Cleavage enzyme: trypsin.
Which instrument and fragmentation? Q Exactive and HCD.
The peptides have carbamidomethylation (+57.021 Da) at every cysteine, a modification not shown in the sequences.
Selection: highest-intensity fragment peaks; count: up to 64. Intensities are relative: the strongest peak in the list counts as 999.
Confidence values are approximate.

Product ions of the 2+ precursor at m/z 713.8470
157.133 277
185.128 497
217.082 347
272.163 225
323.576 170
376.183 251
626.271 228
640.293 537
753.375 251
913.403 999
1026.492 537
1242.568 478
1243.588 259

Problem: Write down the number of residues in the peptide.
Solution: The peptide is 12 residues long.

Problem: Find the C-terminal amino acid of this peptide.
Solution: K, that is, lysine.

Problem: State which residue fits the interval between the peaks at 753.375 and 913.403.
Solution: Measured gap 160.028 versus residue mass 160.031: a match to cysteine (C) with carbamidomethylation.

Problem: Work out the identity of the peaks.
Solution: 157.133 a2+; 185.128 b2+; 217.082 internal-SE; 272.163 b3+; 376.183 y3+; 640.293 y5+; 753.375 y6+; 913.403 y7+; 1026.492 y8+; 1242.568 y10+

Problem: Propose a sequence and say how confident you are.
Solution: {"IASEICIYTNDK": "99%"}

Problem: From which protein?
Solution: ATP-dependent protease subunit HslV (hslV, O67587), residues 159 to 170.

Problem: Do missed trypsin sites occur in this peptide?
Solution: The peptide contains none.